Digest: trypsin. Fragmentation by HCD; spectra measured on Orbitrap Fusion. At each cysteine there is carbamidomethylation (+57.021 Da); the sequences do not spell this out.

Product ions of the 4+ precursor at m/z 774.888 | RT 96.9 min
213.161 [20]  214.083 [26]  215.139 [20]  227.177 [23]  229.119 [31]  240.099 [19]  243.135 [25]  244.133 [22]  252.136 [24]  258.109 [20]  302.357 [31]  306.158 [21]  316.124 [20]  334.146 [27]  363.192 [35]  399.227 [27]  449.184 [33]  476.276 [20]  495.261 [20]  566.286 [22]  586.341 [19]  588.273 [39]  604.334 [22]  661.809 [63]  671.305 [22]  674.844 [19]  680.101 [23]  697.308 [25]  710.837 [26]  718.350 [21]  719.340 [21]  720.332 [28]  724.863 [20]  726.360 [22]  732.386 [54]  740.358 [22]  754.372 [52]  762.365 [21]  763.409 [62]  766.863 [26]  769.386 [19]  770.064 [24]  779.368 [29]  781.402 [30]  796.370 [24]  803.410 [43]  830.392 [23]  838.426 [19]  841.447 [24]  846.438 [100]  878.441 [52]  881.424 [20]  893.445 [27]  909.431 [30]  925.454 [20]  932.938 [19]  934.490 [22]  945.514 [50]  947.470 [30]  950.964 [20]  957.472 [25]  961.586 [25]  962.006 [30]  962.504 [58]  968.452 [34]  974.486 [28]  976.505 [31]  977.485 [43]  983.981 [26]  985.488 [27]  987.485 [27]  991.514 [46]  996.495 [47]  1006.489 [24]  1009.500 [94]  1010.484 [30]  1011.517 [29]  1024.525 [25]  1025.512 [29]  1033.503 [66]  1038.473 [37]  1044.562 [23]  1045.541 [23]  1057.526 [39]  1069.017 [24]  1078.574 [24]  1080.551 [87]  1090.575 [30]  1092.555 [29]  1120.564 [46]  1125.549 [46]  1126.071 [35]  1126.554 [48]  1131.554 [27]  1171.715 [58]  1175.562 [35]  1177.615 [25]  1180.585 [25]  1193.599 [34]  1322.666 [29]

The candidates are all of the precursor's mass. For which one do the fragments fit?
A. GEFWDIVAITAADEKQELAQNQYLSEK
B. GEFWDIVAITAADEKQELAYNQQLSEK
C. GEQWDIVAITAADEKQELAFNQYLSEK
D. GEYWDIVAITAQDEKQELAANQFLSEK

It's B: GEFWDIVAITAADEKQELAYNQQLSEK.

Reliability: 0.99
Fragment assignments:
363.192,y(3)
476.276,y(4)
604.334,y(5)
732.386,y(6)
846.438,y(7)
1009.500,y(8)
1080.551,y(9)
1193.599,y(10)
1322.666,y(11)
947.470,y(16)²⁺
1033.503,y(18)²⁺
1125.549,y(20)²⁺
334.146,b(3)
1126.071,b(20)²⁺
781.402,y(13)-NH3²⁺
974.486,y(17)-NH3²⁺
1024.525,y(18)-H2O²⁺
316.124,b(3)-H2O
244.133,internal-TAA
258.109,internal-AAD
399.227,internal-DIVA
449.184,internal-FWD